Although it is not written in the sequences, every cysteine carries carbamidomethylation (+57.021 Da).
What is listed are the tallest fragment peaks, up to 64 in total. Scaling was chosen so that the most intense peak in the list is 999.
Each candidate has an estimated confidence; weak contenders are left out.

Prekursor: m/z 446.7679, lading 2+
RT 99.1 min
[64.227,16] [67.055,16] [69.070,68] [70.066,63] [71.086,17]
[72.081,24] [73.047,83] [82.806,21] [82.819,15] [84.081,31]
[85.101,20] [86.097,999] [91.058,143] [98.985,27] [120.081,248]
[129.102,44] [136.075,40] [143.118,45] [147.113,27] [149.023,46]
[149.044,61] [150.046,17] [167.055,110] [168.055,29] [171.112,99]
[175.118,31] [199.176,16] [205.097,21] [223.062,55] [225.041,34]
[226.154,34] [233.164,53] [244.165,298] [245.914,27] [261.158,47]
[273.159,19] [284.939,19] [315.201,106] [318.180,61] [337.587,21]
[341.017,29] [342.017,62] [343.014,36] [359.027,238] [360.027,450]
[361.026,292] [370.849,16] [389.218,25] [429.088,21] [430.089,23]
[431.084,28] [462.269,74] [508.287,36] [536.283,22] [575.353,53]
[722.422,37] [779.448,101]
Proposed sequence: IGFLFAPK
Posterior probability: 99%
Modified residues: none; Chemical formula: C46H69N9O9; Theoretical neutral mass: 891.5218 Da; Mass error: -0.6 ppm; Matched intensity: 52%; Cleavages seen: 7 of 7; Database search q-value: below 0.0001; Precursor neutral mass: 891.521 Da
Matched peaks: 147.113 = y(1) | 244.165 = y(2) | 315.201 = y(3) | 462.269 = y(4) | 575.353 = y(5) | 722.422 = y(6) | 779.448 = y(7) | 171.112 = b(2) | 318.180 = b(3) | 129.102 = y(1)-H2O | 226.154 = y(2)-H2O | 143.118 = a(2) | 205.097 = int GF | 233.164 = int FL-CO | 261.158 = int FL | 70.066 = Imm-P | 84.081 = Imm-K-NH3 | 86.097 = Imm-L/I | 120.081 = Imm-F

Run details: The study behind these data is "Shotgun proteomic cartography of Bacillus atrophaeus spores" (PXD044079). Sample organism: Bacillus atrophaeus ATCC 9372. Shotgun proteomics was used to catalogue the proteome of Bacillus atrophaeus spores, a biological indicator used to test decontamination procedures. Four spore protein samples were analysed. Experimental condition: strain: ATCC 9372; material: spores; extract: SDS-PAGE single band, trypsin digest. The digest was prepared with trypsin. Analysis was carried out on Q Exactive HF.